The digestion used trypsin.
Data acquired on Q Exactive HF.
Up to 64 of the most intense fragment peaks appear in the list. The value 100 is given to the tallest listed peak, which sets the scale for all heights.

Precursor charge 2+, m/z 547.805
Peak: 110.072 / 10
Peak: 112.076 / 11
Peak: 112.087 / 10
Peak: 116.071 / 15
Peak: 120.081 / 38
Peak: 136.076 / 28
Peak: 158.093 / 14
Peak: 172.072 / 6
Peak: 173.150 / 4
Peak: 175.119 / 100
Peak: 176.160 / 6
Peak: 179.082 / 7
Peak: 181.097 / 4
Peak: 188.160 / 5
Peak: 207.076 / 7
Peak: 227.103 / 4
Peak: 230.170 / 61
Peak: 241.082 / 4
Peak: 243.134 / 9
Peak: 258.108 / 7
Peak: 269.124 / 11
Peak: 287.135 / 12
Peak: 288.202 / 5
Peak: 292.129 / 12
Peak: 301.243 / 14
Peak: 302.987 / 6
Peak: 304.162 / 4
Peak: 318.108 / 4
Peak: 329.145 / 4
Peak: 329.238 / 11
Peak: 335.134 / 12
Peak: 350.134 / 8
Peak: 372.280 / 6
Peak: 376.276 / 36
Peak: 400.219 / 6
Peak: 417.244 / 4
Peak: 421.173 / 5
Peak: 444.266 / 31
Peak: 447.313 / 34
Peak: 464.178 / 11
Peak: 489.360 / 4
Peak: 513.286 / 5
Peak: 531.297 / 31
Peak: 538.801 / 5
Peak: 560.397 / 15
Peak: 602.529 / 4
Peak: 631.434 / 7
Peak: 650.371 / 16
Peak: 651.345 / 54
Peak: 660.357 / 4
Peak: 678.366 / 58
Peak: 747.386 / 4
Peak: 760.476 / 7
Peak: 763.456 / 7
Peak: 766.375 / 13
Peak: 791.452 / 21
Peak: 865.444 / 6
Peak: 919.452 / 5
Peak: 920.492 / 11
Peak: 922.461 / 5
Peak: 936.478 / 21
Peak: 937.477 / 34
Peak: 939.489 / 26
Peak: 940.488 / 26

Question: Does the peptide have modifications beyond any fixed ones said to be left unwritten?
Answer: Yep: a TMT 6/10/11-plex tag on the N-terminus.

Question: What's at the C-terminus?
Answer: Arginine (R).

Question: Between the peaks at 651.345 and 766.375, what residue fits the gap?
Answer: With a residue mass of 115.027, aspartate (D) matches the gap of 115.030.

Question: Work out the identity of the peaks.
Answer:
  175.119 y(1)
  304.162 y(2)
  417.244 y(3)
  651.345 y(5)
  766.375 y(6)
  329.238 b(1)
  444.266 b(2)
  531.297 b(3)
  678.366 b(4)
  791.452 b(5)
  920.492 b(6)
  158.093 y(1)-NH3
  287.135 y(2)-NH3
  400.219 y(3)-NH3
  513.286 b(3)-H2O
  660.357 b(4)-H2O
  301.243 a(1)
  650.371 a(4)
  763.456 a(5)
  538.801 parent-H2O++
  243.134 internal-LE
  350.134 internal-DSF
  112.087 imm(R-NH3)
  120.081 imm(F)
  230.170 cleaved tag

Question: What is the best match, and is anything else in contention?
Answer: [+229.1629]-VDSFLER (0.99)

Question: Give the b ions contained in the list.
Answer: b1, b2, b3, b4, b5 and b6.

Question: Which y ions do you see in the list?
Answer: y1, y2, y3, y5 and y6.

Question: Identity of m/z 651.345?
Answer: What appears at m/z 651.345 is y(5), namely the last 5 residues (SFLER), charge 1+.